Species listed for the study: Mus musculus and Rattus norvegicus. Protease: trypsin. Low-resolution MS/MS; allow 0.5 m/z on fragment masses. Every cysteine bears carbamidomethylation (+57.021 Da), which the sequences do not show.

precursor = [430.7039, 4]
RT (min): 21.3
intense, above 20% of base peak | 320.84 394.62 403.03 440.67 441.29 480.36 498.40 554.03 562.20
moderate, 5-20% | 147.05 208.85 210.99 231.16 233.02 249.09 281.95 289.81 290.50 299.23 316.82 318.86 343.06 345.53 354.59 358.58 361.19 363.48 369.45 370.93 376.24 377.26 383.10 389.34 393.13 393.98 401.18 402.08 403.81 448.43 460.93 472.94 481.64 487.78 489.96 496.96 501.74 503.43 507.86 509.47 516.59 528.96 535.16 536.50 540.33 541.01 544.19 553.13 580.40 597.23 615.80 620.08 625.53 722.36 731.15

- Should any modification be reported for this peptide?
  No, none to report.

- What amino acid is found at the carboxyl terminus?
  K (lysine).

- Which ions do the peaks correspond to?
  147.05  y1
249.09  b2-NH3
299.23  y3-H2O or b5++
440.67  y7++
480.36  y4
498.40  y8++
562.20  y9++
597.23  b5
620.08  y10++
731.15  b12++

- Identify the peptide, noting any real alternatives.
    KHESDQDERDYGLK: 0.99

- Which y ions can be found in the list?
  y1, y4, y7, y8, y9 and y10.

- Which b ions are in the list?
  b5 and b12.